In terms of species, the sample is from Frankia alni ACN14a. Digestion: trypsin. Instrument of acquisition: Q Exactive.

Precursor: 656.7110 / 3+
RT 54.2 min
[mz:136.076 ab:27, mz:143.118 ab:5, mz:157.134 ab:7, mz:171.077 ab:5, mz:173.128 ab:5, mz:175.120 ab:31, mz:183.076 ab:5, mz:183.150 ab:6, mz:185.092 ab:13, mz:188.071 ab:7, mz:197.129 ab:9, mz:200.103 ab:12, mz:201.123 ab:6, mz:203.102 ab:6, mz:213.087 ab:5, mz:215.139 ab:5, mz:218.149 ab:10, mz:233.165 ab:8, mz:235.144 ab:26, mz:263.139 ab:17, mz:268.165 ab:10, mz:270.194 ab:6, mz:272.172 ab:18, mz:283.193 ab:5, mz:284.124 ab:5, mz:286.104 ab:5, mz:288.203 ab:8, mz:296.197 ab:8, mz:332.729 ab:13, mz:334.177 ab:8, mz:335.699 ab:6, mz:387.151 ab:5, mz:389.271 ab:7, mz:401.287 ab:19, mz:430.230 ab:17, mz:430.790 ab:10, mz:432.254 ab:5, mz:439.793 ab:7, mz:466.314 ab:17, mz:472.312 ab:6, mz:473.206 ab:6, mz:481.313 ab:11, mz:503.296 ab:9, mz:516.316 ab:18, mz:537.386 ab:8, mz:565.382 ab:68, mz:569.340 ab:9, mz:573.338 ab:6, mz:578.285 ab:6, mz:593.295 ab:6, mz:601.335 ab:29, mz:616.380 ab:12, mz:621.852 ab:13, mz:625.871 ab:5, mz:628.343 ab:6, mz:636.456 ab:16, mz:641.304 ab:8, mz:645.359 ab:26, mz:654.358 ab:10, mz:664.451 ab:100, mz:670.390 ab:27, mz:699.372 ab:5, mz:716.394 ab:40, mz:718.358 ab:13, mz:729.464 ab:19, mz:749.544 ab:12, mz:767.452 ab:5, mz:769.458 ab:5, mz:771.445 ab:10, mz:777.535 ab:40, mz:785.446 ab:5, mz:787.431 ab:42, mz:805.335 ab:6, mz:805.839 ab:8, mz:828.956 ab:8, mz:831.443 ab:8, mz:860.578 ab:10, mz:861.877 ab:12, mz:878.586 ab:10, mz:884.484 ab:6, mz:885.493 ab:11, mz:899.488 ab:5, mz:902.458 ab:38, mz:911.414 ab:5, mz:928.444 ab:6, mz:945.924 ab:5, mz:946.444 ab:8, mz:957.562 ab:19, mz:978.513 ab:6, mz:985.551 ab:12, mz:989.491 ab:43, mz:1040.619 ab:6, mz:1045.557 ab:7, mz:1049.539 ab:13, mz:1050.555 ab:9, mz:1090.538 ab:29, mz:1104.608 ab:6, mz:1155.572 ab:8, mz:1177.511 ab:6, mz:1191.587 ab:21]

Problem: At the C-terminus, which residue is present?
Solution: R = arginine.

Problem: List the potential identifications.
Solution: RIPVVVLTTSDAAEDILR (confidence 99%)

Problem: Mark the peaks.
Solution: 175.120 y1; 185.092 internal-TT-H2O; 197.129 internal-PV; 203.102 internal-TT; 215.139 internal-LT; 270.194 b2; 283.193 b5 2+; 288.203 y2; 296.197 internal-PVV; 332.729 b6 2+; 387.151 internal-DAAE; 389.271 b7 2+; 401.287 y3; 430.790 b8-H2O 2+; 439.793 b8 2+; 466.314 b4; 481.313 b9-H2O 2+; 516.316 y4; 537.386 a5; 565.382 b5; 636.456 a6; 645.359 y5; 664.451 b6; 699.372 y6-NH3; 716.394 y6; 749.544 a7; 777.535 b7; 787.431 y7; 860.578 b8-H2O; 878.586 b8; 902.458 y8; 989.491 y9; 1090.538 y10; 1191.587 y11

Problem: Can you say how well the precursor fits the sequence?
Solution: Since the calculated m/z is 656.7090, the error works out to +3.1 ppm.

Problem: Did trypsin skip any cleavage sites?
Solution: 1; cleavage was missed after R1.

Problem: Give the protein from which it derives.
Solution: Response regulator (FRAAL6792, Q0RAX5), residues 92 to 109.